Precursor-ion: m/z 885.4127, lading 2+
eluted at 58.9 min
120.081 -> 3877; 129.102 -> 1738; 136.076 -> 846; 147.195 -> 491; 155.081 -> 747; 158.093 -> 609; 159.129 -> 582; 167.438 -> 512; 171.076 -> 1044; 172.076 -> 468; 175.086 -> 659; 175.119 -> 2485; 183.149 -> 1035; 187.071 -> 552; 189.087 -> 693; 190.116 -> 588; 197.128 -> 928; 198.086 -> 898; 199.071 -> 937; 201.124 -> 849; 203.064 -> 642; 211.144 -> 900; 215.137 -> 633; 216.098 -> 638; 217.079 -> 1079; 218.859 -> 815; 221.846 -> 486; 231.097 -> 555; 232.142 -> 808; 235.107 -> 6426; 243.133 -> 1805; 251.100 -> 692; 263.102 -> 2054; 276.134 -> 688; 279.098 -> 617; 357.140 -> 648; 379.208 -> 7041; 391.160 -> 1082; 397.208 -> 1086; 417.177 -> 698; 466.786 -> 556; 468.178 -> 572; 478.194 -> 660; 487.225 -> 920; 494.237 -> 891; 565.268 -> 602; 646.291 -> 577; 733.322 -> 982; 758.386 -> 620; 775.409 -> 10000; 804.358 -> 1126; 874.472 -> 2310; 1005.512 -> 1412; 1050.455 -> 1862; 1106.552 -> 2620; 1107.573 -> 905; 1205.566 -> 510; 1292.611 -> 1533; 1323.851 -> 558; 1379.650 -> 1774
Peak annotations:
ion	m/z
imm. F	120.081
y1-NH3	158.093
y1	175.119
int. PL-CO	183.149
int. GE	187.071
int. VP	197.128
int. QS-H2O	198.086
int. PL	211.144
int. QS	216.098
int. ET	231.097
y2	232.142
a2	235.107
b2	263.102
int. FQ	276.134
y3	379.208
b3	391.160
int. PLAD	397.208
b4	478.194
y4	494.237
y5	565.268
y7-NH3	758.386
y7	775.409
y8	874.472
y9	1005.512
y10	1106.552
b11	1205.566
y12	1292.611
y13	1379.650
Likeliest peptide: DFQSGETMVPLADFGR
Estimated probability: 0.99
Mods: none | Molecular formula: C77H116N20O26S | Error: +1.0 ppm | Matched intensity: 67% | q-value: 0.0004 | Cleavage: one end was not made by the enzyme

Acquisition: Sample conditions: material: conidial surface peptides (trypsin shaving); medium: potato dextrose agar. Proteins were proteolysed with trypsin. Data acquired on Q Exactive HF.